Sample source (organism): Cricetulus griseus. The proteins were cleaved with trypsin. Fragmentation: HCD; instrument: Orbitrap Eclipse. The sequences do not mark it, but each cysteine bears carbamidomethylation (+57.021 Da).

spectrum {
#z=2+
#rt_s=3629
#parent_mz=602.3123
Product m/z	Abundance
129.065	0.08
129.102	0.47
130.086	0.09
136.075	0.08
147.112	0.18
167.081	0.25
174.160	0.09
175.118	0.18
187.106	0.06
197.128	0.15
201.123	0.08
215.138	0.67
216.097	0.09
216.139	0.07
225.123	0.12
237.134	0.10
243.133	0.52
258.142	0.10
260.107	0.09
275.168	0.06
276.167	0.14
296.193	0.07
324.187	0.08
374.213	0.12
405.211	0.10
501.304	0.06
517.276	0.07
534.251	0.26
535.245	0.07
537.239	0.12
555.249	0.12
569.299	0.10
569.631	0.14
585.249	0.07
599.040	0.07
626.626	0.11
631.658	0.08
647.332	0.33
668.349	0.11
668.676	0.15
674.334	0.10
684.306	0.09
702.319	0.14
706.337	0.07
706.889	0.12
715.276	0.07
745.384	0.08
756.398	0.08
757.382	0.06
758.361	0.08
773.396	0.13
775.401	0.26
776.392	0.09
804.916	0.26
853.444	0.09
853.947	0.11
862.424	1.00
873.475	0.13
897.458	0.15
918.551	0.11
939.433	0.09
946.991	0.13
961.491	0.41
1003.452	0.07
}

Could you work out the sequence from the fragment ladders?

Given a precursor m/z of 602.3123 and a charge of 2+, the neutral mass equals 1202.610 Da.

y series (read from the C-terminus; start 19.018, water plus a proton):
y1 175.118: +156.100 = R
y2 276.167: +101.049 = T
y3 405.211: +129.044 = E
y4 534.251: +129.040 = E
y5 647.332: +113.081 = L/I
y6 775.401: +128.069 = Q
y7 862.424: +87.023 = S
y8 961.491: +99.067 = V
Spacing between the final y ion and MH+: 242.13 = a mass that would fit E + L/I, or K + N

Reading, N- to C-terminus: {242.13}VSQLEETR (unresolved stretches are given as masses). Any L could be I.

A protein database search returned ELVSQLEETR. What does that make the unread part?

The gap of 242.13 is EL, calculated 242.127.
The peptide's calculated mass is 1202.614 Da.

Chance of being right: 0.99
What each peak is: y1 175.118, internal VS 187.106, a2 215.138, internal SQ 216.097, b2-H2O 225.123, b2 243.133, y2 276.167, b3-H2O 324.187, y3 405.211, y4 534.251, y5 647.332, y6-H2O 757.382, y6-NH3 758.361, y6 775.401, y7 862.424, y8 961.491